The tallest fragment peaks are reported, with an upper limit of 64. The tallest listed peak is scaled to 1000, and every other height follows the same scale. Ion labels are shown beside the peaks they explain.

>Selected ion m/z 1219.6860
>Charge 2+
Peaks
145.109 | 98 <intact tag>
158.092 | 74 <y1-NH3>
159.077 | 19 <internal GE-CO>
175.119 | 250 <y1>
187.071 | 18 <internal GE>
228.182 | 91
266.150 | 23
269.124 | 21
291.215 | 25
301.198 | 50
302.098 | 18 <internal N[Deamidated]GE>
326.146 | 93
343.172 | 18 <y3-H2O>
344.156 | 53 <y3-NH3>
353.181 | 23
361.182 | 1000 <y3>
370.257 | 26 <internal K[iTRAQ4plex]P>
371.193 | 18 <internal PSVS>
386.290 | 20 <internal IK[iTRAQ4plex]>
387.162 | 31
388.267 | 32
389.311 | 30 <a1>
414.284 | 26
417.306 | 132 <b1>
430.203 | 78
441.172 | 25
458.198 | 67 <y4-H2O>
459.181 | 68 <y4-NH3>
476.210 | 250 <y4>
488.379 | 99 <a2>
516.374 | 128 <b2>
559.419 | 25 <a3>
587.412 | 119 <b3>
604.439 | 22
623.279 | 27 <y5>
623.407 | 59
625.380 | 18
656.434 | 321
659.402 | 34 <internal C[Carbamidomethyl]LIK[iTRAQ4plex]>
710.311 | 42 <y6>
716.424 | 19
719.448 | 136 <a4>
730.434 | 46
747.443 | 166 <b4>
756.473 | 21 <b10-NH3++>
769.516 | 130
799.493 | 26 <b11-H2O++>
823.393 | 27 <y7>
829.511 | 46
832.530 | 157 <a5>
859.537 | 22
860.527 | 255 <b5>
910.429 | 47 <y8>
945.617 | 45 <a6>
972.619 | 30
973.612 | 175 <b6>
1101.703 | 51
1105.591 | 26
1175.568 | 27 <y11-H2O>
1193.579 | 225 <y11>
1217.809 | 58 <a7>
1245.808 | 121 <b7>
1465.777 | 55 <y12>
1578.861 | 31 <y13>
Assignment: [iTRAQ4plex]-K[iTRAQ4plex]VAC[Carbamidomethyl]LIK[iTRAQ4plex]PSVSISFN[Deamidated]GER (confidence 99%)
Elemental formula: C100[13C]9H184N27[15N]3O30S | Monoisotopic mass: 2437.3728 Da | Precursor mass error: -6.3 ppm | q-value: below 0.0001 | Residues the ladder does not order: P8-V10, G16-E17

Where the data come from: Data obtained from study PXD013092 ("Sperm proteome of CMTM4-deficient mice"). Sample organism: Mus musculus. Experimental condition: material: sperm; itraq mix: Cmtm4 knockout and wild type. Digestion enzyme: trypsin. Instrument = Q Exactive.